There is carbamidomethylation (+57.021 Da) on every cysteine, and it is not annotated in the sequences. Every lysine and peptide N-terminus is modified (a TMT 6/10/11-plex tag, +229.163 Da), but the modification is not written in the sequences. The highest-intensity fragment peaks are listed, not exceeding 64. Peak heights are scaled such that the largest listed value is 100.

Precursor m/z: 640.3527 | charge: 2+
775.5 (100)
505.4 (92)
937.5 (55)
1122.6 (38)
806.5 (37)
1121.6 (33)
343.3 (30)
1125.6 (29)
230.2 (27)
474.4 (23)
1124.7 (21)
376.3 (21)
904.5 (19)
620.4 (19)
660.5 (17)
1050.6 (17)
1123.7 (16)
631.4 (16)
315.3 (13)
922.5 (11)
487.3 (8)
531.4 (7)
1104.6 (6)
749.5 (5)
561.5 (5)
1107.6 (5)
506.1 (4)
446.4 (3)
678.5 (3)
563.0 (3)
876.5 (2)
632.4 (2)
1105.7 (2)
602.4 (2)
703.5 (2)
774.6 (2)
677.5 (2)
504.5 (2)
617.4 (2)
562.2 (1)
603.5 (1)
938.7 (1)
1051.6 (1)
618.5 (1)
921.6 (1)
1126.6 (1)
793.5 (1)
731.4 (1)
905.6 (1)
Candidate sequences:
#1 LMGEDEK - 0.99
Molecular formula: C49[13C]8H96N10[15N]2O18S | Calculated monoisotopic mass: 1278.6895 Da | Mass error: +1.0 ppm | Matched intensity: 66% | Backbone bonds with an ion: 6 of 6 | Observed mass: 1278.691 Da | Residues the ladder does not order: none
Identified fragments: a1 (315.3) | b1 (343.3) | y1 (376.3) | a2 (446.4) | b2 (474.4) | y2-H2O (487.3) | y2 (505.4) | b3 (531.4) | y3-H2O (602.4) | y3 (620.4) | precursor-H2O 2+ (631.4) | b4 (660.5) | y4-H2O (731.4) | y4 (749.5) | b5 (775.5) | y5 (806.5) | a6 (876.5) | b6 (904.5) | b6 M+1 (905.6) | y6 (937.5) | y6 M+1 (938.7)

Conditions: In terms of species, the sample is from Homo sapiens. Sample conditions: run type: fraction series; strain: Jurkat; material: cells; health: T-cell acute lymphoblastic leukemia cell line; time: 4 hours; tmt channels: vehicle (DMSO) x3, ALV1 1 µM, ALV2 1 µM; fraction: 13. Proteolysis: trypsin. The measurements used Orbitrap Fusion Lumos as the mass spectrometer and CID for fragmentation. Fragment tolerance: 0.5 m/z.